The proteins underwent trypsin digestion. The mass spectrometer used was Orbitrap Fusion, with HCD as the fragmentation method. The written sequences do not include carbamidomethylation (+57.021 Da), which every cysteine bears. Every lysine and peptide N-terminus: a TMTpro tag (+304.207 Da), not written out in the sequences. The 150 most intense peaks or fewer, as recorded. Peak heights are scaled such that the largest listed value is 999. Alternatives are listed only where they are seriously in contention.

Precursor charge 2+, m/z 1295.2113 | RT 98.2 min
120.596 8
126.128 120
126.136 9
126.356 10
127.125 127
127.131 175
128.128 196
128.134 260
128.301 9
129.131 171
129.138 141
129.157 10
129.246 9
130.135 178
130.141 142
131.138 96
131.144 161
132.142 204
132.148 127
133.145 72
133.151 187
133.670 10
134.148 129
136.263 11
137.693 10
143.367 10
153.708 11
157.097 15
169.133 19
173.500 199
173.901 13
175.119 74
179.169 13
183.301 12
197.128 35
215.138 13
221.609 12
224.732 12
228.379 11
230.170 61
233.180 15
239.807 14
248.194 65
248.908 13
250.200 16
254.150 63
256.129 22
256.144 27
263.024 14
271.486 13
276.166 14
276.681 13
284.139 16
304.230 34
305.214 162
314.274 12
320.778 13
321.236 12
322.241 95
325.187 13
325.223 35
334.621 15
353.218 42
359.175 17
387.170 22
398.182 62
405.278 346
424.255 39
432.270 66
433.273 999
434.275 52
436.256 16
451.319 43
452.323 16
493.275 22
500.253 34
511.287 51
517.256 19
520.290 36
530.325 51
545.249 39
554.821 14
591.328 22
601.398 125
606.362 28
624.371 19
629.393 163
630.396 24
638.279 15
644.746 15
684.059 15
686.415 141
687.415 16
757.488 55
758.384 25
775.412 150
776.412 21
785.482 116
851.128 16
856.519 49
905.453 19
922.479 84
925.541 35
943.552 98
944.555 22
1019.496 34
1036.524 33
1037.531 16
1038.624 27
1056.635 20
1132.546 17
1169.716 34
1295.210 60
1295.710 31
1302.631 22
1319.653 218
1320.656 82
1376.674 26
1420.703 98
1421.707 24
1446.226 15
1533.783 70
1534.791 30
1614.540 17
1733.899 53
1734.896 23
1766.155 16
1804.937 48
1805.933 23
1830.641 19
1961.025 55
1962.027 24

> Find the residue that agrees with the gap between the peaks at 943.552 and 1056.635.
Gap of 113.083 observed, consistent with residue mass 113.084 for leucine or isoleucine (L/I).

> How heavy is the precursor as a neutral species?
Neutral mass = 2 × (m/z − 1.00728) = 2588.408 Da.

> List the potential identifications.
QPVGVASIITPWNFPSAMITR
Confidence in the match: 99%

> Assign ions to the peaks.
433.273 = b1, 405.278 = a1, 128.134 = reporter, 1319.653 = y11, 132.142 = reporter, 128.128 = reporter, 133.151 = reporter, 130.135 = reporter, 127.131 = reporter, 129.131 = reporter, 629.393 = b3, 305.214 = cleaved tag, 131.144 = reporter, 775.412 = y7, 130.141 = reporter, 129.138 = reporter, 686.415 = b4, 134.148 = reporter, 132.148 = reporter, 127.125 = reporter, 601.398 = a3, 126.128 = reporter, 785.482 = b5, 1420.703 = y12, 943.552 = b7, 131.138 = reporter, 922.479 = y8, 1320.656 = y11 isotope, 175.119 = y1, 133.145 = reporter, 1533.783 = y13, 254.150 = internal PVG, 398.182 = internal PWN, 1295.210 = parent²⁺, 757.488 = a5, 1961.025 = y18, 1733.899 = y15, 434.275 = b1 isotope, 511.287 = internal PVGVAS, 530.325 = b2, 856.519 = b6, 1804.937 = y16, 353.218 = internal PVGV, 424.255 = internal PVGVA, 545.249 = internal PWNF, 520.290 = y4, 197.128 = internal PV, 925.541 = b7-H2O, 1169.716 = b9, 500.253 = internal PSAMI, 1019.496 = y9-NH3, 1036.524 = y9, 1295.710 = parent²⁺ isotope, 1534.791 = y13 isotope, 256.144 = internal PW-CO, 1038.624 = b8-H2O, 758.384 = y7-NH3, 1962.027 = y18 isotope, 630.396 = b3 isotope, 1421.707 = y12 isotope, 1805.933 = y16 isotope, 1734.896 = y15 isotope, 944.555 = b7 isotope, 1302.631 = y11-NH3, 256.129 = internal PSA, 591.328 = y5, 387.170 = internal PSAM, 776.412 = y7 isotope, 1056.635 = b8, 169.133 = internal PV-CO, 905.453 = y8-NH3, 1037.531 = y9 isotope, 687.415 = b4 isotope, 284.139 = internal PW, 157.097 = internal VG, 276.166 = y2, 215.138 = internal IT, 126.136 = reporter